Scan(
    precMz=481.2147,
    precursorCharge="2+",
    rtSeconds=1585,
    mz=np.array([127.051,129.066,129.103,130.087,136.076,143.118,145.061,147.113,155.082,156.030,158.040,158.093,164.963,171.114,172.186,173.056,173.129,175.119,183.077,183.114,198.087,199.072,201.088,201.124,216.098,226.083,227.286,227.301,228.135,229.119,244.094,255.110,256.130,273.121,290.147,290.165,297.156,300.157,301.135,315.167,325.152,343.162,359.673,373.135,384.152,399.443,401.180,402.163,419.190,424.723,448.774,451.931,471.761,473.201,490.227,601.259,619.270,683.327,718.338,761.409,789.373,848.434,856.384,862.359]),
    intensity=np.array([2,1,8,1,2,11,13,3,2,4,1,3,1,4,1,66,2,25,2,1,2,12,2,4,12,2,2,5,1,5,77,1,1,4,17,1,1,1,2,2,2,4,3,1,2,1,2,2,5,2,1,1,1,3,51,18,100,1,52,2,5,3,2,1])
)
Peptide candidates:
1. NEDIAEDR 55%
2. NEDIEADR 20%
Two adjacent residues could be the other way round.
Precursor neutral mass: 960.415 Da
Peak annotations for the leading candidate:
y1-17 158.093
y1 175.119
AE-18 internal 183.077
AE internal 201.088
DI-28 internal 201.124
a2 216.098
b2-18 226.083
DI internal 229.119
b2 244.094
y2-17 273.121
y2 290.147
DIA internal 300.157
y6(2+) 359.673
y3-18 401.180
y3-17 402.163
y3 419.190
y4-17 473.201
y4 490.227
y6 718.338

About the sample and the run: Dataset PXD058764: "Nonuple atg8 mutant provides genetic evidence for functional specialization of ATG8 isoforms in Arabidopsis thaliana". The sample was prepared from Arabidopsis thaliana. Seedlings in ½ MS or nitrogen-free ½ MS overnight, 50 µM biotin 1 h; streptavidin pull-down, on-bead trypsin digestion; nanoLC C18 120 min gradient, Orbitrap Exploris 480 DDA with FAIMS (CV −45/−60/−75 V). The sample: strain: Col-0; material: seedlings, 7-day-old; extract: streptavidin pull-down of biotinylated proteins, on-bead trypsin digest. Peptides were generated by digestion with trypsin. Setup: Orbitrap Exploris 480, HCD.